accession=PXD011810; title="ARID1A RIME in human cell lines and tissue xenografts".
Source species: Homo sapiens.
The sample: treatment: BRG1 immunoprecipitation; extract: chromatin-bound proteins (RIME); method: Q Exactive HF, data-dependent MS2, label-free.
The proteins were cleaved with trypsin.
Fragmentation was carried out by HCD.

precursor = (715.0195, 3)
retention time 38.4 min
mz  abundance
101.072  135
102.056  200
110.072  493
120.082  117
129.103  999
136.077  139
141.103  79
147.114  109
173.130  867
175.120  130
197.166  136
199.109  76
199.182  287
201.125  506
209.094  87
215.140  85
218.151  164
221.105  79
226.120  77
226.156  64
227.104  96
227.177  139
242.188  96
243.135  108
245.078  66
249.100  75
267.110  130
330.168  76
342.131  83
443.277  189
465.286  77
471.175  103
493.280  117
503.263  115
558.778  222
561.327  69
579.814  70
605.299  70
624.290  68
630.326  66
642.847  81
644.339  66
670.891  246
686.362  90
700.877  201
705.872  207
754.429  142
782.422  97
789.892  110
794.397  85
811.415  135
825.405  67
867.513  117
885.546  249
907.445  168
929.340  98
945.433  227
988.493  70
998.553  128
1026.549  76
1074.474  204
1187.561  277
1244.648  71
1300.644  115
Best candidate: SLEPEDEVEDDPKVTLEAK
Chance of being right: 90%
Error: +7.0 ppm; Intensity explained: 39%; Source protein: T-box transcription factor TBX2 (TBX2, Q13207); Location: 94-112; Organism: Homo sapiens; Precursor neutral mass: 2142.037 Da
Peak assignments: 147.114 y(1) +K, 218.151 y(2) +A, 561.327 y(5) +TLE, 885.546 y(8) +PKV, 443.277 y(8)++, 1244.648 y(11) +EDD, 794.397 y(14)++ +DEV, 907.445 y(16)++ +PE, 605.299 y(16)+++, 201.125 b(2) +SL, 330.168 b(3) +E, 129.103 y(1)-H2O, 173.130 a(2), 342.131 internal PED, 471.175 internal EPED, 102.056 immonium E